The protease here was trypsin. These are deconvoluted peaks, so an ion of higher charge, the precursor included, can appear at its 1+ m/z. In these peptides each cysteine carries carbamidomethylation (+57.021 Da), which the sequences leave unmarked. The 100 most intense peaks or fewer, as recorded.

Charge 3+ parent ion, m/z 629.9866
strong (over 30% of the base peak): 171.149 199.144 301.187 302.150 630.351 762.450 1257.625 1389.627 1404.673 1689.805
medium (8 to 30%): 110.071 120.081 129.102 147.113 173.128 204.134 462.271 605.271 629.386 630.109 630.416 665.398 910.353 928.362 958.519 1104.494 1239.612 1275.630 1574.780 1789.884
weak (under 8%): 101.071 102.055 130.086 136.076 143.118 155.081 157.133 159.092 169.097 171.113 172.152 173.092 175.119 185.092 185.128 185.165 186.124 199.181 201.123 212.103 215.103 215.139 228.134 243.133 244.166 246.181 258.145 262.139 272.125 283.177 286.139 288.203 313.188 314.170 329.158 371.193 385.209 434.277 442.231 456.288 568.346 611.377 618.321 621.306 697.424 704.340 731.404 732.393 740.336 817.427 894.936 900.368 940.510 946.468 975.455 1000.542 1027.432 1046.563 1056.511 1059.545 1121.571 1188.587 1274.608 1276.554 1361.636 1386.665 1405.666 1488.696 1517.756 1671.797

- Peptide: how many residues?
  19 residues.

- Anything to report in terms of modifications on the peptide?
  The answer is no.

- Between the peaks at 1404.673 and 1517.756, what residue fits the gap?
  Gap of 113.083 observed, consistent with residue mass 113.084 for leucine or isoleucine (L/I).

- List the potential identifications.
  VVDGLESDSSHPPPGIPGK
ID confidence: near certain, 99%
Other contenders: none found

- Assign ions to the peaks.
  102.055  imm E
110.071  imm H
129.102  y1-H2O
130.086  y1-NH3
143.118  internal GL-CO
147.113  y1
155.081  internal PG
171.113  internal GL
171.149  a2
172.152  a2 M+1
186.124  y2-H2O
199.144  b2
204.134  y2
215.103  internal VD
215.139  internal LE-CO
243.133  internal LE
272.125  internal VDG
283.177  y3-H2O
286.139  internal DGL
301.187  y3
314.170  b3
371.193  b4
385.209  internal VDGL
462.271  internal PPPGI
568.346  y6
665.398  y7
762.450  y8
894.936  y18²⁺
1257.625  y13-H2O
1275.630  y13
1386.665  y14-H2O
1404.673  y14
1405.666  y14 M+1
1517.756  y15
1574.780  y16
1671.797  y17-H2O
1689.805  y17

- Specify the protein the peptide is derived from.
  Flowering locus K homology domain (LOC107785621, A0AC58RM97, Nicotiana tabacum), residues 171 to 189; it is shared, with other genes numbering 1.

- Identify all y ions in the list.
  y1, y2, y3, y6, y7, y8, y13, y14, y15, y16, y17 and y18.